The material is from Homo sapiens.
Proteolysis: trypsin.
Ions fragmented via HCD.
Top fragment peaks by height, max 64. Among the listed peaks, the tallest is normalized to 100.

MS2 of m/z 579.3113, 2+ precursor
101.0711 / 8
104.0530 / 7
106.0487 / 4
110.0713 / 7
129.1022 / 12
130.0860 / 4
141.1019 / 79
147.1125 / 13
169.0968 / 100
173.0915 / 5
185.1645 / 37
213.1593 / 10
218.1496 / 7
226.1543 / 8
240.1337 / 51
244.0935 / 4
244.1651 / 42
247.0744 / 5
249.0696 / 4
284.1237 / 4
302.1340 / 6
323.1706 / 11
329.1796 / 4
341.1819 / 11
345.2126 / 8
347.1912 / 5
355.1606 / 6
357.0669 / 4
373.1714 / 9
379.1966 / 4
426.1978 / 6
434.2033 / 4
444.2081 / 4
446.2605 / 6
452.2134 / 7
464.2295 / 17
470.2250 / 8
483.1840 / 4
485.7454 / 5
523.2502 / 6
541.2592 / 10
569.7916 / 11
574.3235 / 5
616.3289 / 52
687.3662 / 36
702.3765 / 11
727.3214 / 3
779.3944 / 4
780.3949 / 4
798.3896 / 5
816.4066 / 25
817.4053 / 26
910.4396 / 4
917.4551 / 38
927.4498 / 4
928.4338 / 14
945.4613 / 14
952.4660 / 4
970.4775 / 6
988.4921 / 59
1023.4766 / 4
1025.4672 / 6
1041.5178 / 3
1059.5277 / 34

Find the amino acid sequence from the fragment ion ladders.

Taking the precursor at m/z 579.3113 with its charge of 2+, we get a neutral mass of 1156.608 Da.

y ladder as read from the C-terminus, with water plus a proton (19.018) as the base:
y1 147.1125: +128.0947 = K
y2 218.1496: +71.0371 = A
y3 347.1912: +129.0416 = E
y4 446.2605: +99.0693 = V
y5 574.3235: +128.0630 = Q
y(n) 702.3765: +128.0530 = perhaps Q, or A + G (order unknown)
y(n) 817.4053: +115.0288 = D
y(n) 945.4613: +128.0560 = Q
The whole peptide (MH+) lies 212.15 above the last y ion, matching perhaps L/I + V (order unknown)

Putting the steps together: <gap 212.15>QD<gap 128.0530>QVEAK. This is not a full sequence.

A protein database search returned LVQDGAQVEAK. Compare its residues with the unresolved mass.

LV weighs 212.152, for the gap of 212.15.
GA weighs 128.059, for the gap of 128.0530.
Calculated mass 1156.609 Da; observed 1156.608 Da.

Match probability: 99%
Peak assignments: 185.1645 a2; 817.4053 y8; 464.2295 y9-H2O^2+; 945.4613 y9; 928.4338 y9-NH3; 147.1125 y1; 129.1022 y1-H2O; 702.3765 y7; 213.1593 b2; 101.0711 imm(Q); 218.1496 y2; 446.2605 y4; 347.1912 y3; 574.3235 y5; 927.4498 y9-H2O; 130.0860 y1-NH3; 329.1796 y3-H2O